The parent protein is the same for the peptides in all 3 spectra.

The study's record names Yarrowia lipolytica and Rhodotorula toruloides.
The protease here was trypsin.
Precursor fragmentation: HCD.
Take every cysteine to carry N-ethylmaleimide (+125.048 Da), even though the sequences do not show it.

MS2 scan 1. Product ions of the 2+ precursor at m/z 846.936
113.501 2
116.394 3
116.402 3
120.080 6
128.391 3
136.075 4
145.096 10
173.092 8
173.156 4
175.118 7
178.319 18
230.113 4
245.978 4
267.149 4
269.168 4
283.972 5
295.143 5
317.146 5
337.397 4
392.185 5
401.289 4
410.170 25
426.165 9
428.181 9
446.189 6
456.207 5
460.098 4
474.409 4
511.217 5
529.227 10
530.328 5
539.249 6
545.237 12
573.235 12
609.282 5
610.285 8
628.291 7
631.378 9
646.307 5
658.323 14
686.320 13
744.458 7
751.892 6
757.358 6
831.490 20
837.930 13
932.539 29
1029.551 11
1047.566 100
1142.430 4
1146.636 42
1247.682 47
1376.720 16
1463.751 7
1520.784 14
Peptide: TAGSETVDTSLTELLR, probability 0.99
Explained peaks:
113.501 2 n/a
116.394 3 n/a
116.402 3 n/a
120.080 6 n/a
128.391 3 n/a
136.075 4 n/a
145.096 10 a2
173.092 8 b2
173.156 4 n/a
175.118 7 y1
178.319 18 n/a
230.113 4 b3
245.978 4 n/a
267.149 4 n/a
269.168 4 n/a
283.972 5 n/a
295.143 5 n/a
317.146 5 b4
337.397 4 n/a
392.185 5 n/a
401.289 4 y3
410.170 25 n/a
426.165 9 n/a
428.181 9 b5-H2O
446.189 6 b5
456.207 5 n/a
460.098 4 n/a
474.409 4 n/a
511.217 5 n/a
529.227 10 b6-H2O
530.328 5 y4
539.249 6 n/a
545.237 12 n/a
573.235 12 n/a
609.282 5 n/a
610.285 8 n/a
628.291 7 b7-H2O
631.378 9 y5
646.307 5 b7
658.323 14 n/a
686.320 13 n/a
744.458 7 y6
751.892 6 y14-H2O(2+)
757.358 6 n/a
831.490 20 y7
837.930 13 parent-H2O(2+)
932.539 29 y8
1029.551 11 y9-H2O
1047.566 100 y9
1142.430 4 n/a
1146.636 42 y10
1247.682 47 y11
1376.720 16 y12
1463.751 7 y13
1520.784 14 y14

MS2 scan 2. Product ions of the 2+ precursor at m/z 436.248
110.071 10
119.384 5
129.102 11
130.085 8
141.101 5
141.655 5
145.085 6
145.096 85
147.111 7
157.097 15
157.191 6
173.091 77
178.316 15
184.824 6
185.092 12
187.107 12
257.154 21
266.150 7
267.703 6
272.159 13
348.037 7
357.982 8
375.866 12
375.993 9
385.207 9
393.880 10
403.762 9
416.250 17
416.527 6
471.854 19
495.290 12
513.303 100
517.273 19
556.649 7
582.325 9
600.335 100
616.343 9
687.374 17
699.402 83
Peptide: TAVSPPATK, probability 0.99
Explained peaks:
110.071 10 n/a
119.384 5 n/a
129.102 11 y1-H2O
130.085 8 y1-NH3
141.101 5 n/a
141.655 5 n/a
145.085 6 n/a
145.096 85 a2
147.111 7 y1
157.097 15 int. SP-CO
157.191 6 n/a
173.091 77 b2
178.316 15 n/a
184.824 6 n/a
185.092 12 int. SP
187.107 12 int. VS
257.154 21 y5(2+)
266.150 7 int. PPA
267.703 6 n/a
272.159 13 b3
348.037 7 n/a
357.982 8 n/a
375.866 12 n/a
375.993 9 n/a
385.207 9 n/a
393.880 10 n/a
403.762 9 n/a
416.250 17 y4
416.527 6 n/a
471.854 19 n/a
495.290 12 y5-H2O
513.303 100 y5
517.273 19 n/a
556.649 7 n/a
582.325 9 y6-H2O
600.335 100 y6
616.343 9 n/a
687.374 17 n/a
699.402 83 y7

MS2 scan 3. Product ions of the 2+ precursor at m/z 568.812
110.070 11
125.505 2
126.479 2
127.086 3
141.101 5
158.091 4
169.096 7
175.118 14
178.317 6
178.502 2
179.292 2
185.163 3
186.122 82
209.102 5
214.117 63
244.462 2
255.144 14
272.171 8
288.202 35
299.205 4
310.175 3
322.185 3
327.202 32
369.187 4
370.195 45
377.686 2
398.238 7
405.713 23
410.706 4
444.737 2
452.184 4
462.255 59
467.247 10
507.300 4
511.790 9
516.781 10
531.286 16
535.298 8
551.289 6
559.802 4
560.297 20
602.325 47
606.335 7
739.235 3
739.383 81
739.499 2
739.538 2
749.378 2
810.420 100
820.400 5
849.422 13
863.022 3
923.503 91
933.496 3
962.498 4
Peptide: NVLAHANEIR, probability 0.99
Explained peaks:
110.070 11 immonium H
125.505 2 n/a
126.479 2 n/a
127.086 3 n/a
141.101 5 n/a
158.091 4 y1-NH3
169.096 7 n/a
175.118 14 y1
178.317 6 n/a
178.502 2 n/a
179.292 2 n/a
185.163 3 n/a
186.122 82 a2
209.102 5 int. AH
214.117 63 b2
244.462 2 n/a
255.144 14 n/a
272.171 8 n/a
288.202 35 y2
299.205 4 a3
310.175 3 b3-NH3
322.185 3 int. LAH
327.202 32 b3
369.187 4 n/a
370.195 45 y6(2+)
377.686 2 n/a
398.238 7 b4
405.713 23 y7(2+)
410.706 4 n/a
444.737 2 n/a
452.184 4 int. HANE
462.255 59 y8(2+)
467.247 10 n/a
507.300 4 a5
511.790 9 y9(2+)
516.781 10 n/a
531.286 16 y4
535.298 8 b5
551.289 6 n/a
559.802 4 parent-H2O(2+)
560.297 20 parent-NH3(2+)
602.325 47 y5
606.335 7 b6
739.235 3 n/a
739.383 81 y6
739.499 2 n/a
739.538 2 n/a
749.378 2 n/a
810.420 100 y7
820.400 5 n/a
849.422 13 b8
863.022 3 n/a
923.503 91 y8
933.496 3 n/a
962.498 4 b9

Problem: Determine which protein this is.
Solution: U3 small nucleolar RNA-associated protein 10 (FGENESH: predicted gene_13.77, A0A0K3CT51, Rhodotorula toruloides).